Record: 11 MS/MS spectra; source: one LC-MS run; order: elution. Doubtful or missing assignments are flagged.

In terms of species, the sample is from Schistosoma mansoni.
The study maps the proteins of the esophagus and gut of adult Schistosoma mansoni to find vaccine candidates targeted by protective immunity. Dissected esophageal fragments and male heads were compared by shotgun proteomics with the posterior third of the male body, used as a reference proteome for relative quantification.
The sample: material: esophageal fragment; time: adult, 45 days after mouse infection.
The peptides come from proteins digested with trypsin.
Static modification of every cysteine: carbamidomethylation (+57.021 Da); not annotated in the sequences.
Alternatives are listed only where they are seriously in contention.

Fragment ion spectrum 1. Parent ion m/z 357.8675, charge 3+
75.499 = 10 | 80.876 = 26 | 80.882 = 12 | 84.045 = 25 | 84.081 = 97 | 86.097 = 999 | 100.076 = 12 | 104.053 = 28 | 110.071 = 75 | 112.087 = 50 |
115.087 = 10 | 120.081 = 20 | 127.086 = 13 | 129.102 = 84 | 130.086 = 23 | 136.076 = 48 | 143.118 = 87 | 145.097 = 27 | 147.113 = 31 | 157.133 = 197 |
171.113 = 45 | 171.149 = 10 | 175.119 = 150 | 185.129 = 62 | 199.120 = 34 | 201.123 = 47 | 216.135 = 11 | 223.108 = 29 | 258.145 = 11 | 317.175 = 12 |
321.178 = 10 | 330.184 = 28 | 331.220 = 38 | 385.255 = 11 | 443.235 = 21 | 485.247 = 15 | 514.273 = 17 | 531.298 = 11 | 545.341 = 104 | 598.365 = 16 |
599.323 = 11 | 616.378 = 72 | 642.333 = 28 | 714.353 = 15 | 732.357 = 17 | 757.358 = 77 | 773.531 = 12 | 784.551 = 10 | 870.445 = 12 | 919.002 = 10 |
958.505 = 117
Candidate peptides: unidentified

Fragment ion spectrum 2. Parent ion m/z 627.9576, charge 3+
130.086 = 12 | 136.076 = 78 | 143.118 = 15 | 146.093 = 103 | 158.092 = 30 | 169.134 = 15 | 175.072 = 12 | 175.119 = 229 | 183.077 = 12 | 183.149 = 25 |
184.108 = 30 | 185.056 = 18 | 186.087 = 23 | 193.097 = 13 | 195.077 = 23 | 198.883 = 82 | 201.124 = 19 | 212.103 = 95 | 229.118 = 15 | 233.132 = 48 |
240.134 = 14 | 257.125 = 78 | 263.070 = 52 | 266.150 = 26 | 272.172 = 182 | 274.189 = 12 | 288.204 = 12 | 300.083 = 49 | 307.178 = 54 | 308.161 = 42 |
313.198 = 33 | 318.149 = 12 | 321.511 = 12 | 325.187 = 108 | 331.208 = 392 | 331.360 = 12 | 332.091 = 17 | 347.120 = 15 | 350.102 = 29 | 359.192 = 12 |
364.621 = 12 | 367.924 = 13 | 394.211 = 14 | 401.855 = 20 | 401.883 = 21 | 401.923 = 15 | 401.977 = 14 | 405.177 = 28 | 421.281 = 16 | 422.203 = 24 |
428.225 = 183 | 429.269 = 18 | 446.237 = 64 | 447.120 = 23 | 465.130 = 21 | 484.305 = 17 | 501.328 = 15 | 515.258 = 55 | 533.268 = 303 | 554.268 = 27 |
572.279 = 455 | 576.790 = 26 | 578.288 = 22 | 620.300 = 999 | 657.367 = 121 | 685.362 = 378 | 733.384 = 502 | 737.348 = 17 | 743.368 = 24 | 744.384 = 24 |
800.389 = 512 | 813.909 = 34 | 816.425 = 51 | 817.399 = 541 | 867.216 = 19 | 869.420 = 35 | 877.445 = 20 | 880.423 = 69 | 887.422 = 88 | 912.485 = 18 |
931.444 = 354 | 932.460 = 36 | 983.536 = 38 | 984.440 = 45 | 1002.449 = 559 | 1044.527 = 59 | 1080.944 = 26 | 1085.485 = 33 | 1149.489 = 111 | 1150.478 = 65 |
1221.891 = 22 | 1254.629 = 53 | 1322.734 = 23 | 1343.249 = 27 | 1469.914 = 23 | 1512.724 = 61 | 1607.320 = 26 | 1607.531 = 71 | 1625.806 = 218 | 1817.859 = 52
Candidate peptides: no peptide assigned

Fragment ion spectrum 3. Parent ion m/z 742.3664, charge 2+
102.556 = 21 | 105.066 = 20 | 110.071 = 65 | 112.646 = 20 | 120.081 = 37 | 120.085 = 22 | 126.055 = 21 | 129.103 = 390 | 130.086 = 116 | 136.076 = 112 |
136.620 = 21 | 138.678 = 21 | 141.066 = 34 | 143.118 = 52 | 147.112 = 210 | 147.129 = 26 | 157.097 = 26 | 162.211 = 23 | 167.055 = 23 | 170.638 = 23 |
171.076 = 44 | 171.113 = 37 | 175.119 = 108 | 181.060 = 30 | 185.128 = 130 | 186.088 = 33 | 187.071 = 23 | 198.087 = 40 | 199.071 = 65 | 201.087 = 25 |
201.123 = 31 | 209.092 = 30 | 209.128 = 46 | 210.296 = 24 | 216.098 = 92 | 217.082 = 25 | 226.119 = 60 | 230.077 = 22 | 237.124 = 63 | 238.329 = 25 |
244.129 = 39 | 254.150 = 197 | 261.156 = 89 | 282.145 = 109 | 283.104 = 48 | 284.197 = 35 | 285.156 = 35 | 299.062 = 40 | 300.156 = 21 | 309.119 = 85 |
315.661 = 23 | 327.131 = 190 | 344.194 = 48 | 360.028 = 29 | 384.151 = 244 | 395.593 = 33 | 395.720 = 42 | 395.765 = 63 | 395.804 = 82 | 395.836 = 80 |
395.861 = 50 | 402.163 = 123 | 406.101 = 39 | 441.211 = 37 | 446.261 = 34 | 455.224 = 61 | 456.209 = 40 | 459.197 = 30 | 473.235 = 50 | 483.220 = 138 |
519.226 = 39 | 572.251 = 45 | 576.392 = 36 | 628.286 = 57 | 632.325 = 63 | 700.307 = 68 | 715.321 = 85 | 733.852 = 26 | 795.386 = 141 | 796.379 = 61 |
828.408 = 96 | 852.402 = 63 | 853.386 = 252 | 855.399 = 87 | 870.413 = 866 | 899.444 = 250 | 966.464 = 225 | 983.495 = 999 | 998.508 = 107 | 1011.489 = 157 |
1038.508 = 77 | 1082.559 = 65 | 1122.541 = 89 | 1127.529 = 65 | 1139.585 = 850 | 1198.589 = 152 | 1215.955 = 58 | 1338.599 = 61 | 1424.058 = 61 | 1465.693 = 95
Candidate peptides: no peptide assigned

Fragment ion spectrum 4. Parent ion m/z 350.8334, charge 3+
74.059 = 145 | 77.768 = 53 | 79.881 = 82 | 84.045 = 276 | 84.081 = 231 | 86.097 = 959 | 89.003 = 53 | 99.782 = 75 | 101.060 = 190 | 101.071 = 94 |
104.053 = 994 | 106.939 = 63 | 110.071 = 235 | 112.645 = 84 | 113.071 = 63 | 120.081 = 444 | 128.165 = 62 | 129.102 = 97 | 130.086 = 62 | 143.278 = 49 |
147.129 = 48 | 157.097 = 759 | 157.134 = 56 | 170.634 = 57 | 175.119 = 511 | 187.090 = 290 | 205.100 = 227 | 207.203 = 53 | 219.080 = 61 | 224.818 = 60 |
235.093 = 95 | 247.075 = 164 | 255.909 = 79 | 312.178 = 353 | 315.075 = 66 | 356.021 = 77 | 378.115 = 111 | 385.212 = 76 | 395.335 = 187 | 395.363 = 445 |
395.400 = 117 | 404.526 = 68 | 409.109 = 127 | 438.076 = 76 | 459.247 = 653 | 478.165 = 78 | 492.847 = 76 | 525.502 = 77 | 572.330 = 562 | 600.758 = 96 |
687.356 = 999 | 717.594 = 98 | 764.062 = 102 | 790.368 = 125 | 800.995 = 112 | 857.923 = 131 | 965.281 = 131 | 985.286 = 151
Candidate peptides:
1. TMMDLFHR: 90%
Monoisotopic mass: 1049.4787 Da | Matched intensity: 54%
Fragment matches: 74.059: a1, 86.097: immonium L/I, 104.053: immonium M, 110.071: immonium H, 120.081: immonium F, 175.119: y1, 205.100: a2, 219.080: MD-28 internal, 247.075: MD internal, 312.178: y2, 378.115: MMD internal, 459.247: y3, 572.330: y4, 687.356: y5

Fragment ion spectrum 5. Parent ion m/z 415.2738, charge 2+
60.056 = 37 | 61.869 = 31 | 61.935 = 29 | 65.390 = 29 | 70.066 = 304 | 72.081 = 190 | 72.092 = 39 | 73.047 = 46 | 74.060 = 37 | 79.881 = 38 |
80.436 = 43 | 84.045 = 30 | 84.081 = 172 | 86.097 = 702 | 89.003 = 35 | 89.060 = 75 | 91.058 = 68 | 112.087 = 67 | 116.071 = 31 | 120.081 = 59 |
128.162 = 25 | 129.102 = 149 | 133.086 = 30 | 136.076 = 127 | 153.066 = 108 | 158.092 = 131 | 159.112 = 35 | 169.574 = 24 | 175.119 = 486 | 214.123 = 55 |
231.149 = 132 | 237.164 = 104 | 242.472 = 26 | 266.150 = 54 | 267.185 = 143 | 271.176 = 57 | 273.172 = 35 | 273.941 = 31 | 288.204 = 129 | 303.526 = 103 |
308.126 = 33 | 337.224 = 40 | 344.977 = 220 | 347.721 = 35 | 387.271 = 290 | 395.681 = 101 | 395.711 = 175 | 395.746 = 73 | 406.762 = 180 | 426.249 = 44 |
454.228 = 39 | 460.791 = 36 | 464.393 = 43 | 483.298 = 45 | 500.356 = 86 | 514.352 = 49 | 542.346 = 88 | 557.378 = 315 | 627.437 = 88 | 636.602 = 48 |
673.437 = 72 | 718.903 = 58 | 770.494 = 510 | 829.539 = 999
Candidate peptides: unknown

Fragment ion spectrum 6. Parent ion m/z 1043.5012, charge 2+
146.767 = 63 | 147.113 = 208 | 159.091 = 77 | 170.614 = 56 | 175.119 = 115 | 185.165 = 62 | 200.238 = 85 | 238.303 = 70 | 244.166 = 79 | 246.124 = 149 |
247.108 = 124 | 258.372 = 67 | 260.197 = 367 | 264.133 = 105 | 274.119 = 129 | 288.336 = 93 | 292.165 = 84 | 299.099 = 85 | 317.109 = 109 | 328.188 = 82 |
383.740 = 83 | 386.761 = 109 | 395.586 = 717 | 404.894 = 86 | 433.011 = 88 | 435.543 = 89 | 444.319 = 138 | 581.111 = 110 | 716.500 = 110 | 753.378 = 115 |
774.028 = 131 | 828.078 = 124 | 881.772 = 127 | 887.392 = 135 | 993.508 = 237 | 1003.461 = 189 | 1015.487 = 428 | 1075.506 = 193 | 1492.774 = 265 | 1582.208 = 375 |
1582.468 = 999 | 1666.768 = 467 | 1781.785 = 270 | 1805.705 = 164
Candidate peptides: no reliable match

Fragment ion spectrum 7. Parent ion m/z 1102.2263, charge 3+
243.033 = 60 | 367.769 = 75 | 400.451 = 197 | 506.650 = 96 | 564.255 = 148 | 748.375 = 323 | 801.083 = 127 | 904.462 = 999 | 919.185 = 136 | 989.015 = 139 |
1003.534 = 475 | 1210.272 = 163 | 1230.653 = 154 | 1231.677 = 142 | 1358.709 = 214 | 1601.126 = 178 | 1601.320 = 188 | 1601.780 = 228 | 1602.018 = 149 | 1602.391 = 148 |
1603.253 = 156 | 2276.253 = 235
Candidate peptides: unidentified

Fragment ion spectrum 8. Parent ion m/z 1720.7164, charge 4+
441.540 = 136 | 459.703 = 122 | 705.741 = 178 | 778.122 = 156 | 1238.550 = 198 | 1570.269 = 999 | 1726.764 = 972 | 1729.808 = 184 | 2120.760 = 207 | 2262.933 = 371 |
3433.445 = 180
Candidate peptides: unidentified

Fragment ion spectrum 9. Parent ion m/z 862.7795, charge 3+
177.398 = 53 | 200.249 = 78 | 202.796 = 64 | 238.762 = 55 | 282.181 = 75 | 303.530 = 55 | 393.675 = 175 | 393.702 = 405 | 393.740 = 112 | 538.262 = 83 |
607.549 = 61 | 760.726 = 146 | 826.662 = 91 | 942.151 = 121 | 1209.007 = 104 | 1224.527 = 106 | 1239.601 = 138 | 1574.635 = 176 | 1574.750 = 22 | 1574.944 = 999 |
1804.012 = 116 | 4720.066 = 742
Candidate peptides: none found

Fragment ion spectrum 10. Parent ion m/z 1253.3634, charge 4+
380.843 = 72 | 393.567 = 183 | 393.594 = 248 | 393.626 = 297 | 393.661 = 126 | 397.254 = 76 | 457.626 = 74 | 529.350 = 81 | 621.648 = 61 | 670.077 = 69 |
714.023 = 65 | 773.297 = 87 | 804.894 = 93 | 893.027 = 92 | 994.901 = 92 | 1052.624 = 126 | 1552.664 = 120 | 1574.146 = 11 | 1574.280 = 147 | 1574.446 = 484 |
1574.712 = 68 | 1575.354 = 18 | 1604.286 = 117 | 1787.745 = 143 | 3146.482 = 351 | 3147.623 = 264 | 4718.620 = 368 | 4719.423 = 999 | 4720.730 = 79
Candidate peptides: none found

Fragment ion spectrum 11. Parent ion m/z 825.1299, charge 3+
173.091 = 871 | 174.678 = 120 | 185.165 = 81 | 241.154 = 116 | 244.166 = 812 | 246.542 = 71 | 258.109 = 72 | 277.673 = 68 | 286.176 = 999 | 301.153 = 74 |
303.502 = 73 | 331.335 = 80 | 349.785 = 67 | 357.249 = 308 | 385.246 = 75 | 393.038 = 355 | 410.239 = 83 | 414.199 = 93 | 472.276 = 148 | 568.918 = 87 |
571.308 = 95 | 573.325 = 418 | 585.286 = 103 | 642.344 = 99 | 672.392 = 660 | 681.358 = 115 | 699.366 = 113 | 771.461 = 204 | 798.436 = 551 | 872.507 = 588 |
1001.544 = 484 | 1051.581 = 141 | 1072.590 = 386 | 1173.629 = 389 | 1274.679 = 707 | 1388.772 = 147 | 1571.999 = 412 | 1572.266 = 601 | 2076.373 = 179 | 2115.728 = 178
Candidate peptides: unknown